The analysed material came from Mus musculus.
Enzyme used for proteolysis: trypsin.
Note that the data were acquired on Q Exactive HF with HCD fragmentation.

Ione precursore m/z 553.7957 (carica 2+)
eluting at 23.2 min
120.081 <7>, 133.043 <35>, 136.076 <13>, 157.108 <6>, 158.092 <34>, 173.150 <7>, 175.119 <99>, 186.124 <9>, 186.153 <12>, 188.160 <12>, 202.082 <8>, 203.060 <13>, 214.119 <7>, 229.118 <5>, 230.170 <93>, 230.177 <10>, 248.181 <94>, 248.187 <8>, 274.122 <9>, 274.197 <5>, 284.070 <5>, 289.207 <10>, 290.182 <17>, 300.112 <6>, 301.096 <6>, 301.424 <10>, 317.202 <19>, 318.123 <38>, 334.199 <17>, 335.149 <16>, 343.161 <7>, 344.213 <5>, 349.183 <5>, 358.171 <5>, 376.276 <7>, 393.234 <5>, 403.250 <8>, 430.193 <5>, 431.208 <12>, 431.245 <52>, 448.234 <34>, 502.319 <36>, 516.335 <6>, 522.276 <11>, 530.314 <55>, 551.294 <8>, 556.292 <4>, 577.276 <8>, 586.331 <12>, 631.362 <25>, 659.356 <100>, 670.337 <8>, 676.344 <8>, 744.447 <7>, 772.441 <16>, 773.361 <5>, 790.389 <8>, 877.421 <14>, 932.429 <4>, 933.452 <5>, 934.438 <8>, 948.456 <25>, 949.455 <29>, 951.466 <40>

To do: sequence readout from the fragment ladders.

Precursor m/z = 553.7957, charge = 2+, neutral mass = 1105.577 Da.

y series | from C-terminus | start H2O + H+ (19.018):
y1 175.119: +156.101 = R
y2 335.149: +160.030 = C(+57.02)
y3 448.234: +113.085 = L/I
y4 577.276: +129.042 = E
y5 676.344: +99.068 = V
y6 790.389: +114.045 = N
Whole peptide (MH+) minus the last y ion: 316.20 = S with the terminal +229.16

b ions read from the N-terminal end; the starting point is a proton (1.007):
b1 317.202: +316.195 = S with the terminal +229.16
b2 431.245: +114.043 = N
b3 530.314: +99.069 = V
b4 659.356: +129.042 = E
b5 772.441: +113.085 = L/I
Last b ion to whole peptide (MH+, less water): 316.13 = a mass that would fit C(+57.02) + R

So the match is [TMT6plex]-SNVELC[Carbamidomethyl]R, and its mass works out to 1105.575 Da. Caveat: nothing in these steps tells L from I.

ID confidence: secure, 99%
Fragment assignments: 133.043 (imm. C(cam)) | 157.108 (y_1-H2O) | 158.092 (y_1-NH3) | 175.119 (y_1) | 186.124 (internal NV-CO) | 214.119 (internal NV) | 229.118 (internal VE) | 230.170 (tag ion) | 274.122 (internal LC[Carbamidomethyl]) | 289.207 (a_1) | 317.202 (b_1) | 318.123 (y_2-NH3) | 335.149 (y_2) | 343.161 (internal NVE) | 403.250 (a_2) | 431.208 (y_3-NH3) | 431.245 (b_2) | 448.234 (y_3) | 502.319 (a_3) | 530.314 (b_3) | 577.276 (y_4) | 631.362 (a_4) | 659.356 (b_4) | 676.344 (y_5) | 744.447 (a_5) | 772.441 (b_5) | 773.361 (y_6-NH3) | 790.389 (y_6)